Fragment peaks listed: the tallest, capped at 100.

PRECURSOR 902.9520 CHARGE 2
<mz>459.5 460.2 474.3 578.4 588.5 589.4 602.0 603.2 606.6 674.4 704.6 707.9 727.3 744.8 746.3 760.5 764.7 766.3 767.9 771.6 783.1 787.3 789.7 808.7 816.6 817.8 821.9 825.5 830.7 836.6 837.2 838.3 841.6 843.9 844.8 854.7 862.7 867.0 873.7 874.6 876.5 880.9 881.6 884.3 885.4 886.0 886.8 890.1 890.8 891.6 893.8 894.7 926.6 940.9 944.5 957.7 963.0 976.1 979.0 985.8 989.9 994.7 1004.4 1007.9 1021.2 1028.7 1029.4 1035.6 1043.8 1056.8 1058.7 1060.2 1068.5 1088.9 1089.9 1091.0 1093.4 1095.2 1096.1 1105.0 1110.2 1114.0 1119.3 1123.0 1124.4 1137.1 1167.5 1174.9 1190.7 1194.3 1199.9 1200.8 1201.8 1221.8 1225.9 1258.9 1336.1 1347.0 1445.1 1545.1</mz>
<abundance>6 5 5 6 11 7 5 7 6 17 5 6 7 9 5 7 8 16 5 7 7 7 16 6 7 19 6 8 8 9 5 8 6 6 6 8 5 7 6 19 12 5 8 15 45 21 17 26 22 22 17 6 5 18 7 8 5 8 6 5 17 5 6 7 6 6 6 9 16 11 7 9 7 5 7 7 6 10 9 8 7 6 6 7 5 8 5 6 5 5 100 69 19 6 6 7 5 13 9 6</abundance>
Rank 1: DLETFPLGDLTEIGER (99%)
Modified residues: none
Formula: C79H125N19O29
Monoisotopic mass: 1803.8891 Da
Mass error: +0.2 ppm
Matched intensity: 25%
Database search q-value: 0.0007
Neutral mass: 1803.889 Da
Residues the ladder does not order: D1-T4, P6-L7, T11-I13, G14-R16
Fragment annotation:
459.5  b4
588.5  b5-H2O
606.6  b5
704.6  y6
816.6  b7
817.8  y7
873.7  b8
989.9  y9
1199.9  y11
1200.8  y11 isotope
1347.0  y12
1445.1  b13

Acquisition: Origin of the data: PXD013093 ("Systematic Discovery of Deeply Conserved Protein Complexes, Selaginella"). organism=Selaginella moellendorffii. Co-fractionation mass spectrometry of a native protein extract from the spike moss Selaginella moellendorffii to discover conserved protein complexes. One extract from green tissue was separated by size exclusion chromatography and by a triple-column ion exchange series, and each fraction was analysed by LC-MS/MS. Experimental condition: run type: fraction series; material: green tissue; extract: native protein extract, size exclusion chromatography; fraction: SEC fraction 12. The digest was prepared with trypsin. The instrument was Orbitrap Fusion Lumos. Low-resolution MS/MS; allow 0.5 m/z on fragment masses.